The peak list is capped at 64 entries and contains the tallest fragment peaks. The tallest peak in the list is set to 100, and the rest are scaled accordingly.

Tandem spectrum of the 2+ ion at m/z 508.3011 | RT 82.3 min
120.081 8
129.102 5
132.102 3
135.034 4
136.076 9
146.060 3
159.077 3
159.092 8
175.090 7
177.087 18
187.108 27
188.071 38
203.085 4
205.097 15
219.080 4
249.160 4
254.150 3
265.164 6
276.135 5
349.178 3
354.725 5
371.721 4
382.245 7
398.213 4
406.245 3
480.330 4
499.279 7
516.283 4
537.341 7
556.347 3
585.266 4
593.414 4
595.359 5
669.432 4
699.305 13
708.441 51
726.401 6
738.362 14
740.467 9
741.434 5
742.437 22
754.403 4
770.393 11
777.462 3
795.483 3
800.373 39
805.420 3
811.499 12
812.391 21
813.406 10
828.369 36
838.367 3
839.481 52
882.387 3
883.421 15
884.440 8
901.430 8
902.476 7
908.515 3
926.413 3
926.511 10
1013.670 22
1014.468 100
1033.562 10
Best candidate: KSQIVIAAW 0.90
Error: +1.4 ppm
Bond coverage: 4 of 8
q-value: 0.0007
Species: Homo sapiens
Precursor neutral mass: 1014.588 Da
Residues whose order the peaks leave open: K1-V5
Explained peaks: 205.10 = y1 | 276.14 = y2 | 556.35 = b5 | 669.43 = b6 | 740.47 = b7 | 811.50 = b8 | 159.09 = Imm-W

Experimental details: Organism: Homo sapiens. The sample: material: primary tumor tissue (colon); clinical group: colorectal adenocarcinoma; extract: HLA class I peptides (W6/32 immunoprecipitation). No digest: the peptides were measured without adding a protease. Source instrument: Orbitrap Ascend.